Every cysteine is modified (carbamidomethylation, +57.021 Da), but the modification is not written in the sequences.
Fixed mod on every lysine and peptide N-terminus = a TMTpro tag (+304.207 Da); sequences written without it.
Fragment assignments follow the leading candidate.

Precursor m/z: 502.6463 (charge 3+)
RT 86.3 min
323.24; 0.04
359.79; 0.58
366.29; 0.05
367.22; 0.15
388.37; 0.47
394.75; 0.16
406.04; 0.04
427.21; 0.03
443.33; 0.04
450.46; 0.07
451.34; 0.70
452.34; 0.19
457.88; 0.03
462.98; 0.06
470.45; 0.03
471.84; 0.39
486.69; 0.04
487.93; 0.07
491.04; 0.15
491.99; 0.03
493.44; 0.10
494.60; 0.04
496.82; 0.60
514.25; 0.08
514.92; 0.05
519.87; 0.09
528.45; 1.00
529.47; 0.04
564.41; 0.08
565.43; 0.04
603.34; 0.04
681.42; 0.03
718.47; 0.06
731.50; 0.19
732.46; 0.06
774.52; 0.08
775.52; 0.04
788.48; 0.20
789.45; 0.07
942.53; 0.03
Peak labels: y(4) 2+ (359.79), b(4) 2+ (366.29), y(5) 2+ (388.37), b(5) 2+ (394.75), y(1) (451.34), b(7) 2+ (471.84), y(7) 2+ (487.93), p-H2O 3+ (496.82), b(2)-H2O (514.25), b(8) 2+ (528.45), y(2) (564.41), y(4) (718.47), b(4) (731.50), b(4) iso1 (732.46), b(5) (788.48), b(5) iso1 (789.45), b(7) (942.53)
Potential peptides:
  VQAQGPGLK, 0.99
Calculated monoisotopic mass: 1504.9223 Da | Error: -3.4 ppm | Matched intensity: 77% | Protein: Filamin-B (FLNB, O75369)

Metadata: The sample was obtained from Homo sapiens. Conditions of this sample: strain: HEK293A; material: cells; extract: streptavidin pulldown of biotinylated proteins; multiplexed conditions: Galphaq(Q209L)-TurboID, Galphaq(wild type)-TurboID, TurboID-CaaX control. For digestion, trypsin was used. Fragmentation was carried out by CID, with Orbitrap Fusion as the instrument. Expect fragment mass errors of up to 0.5 m/z.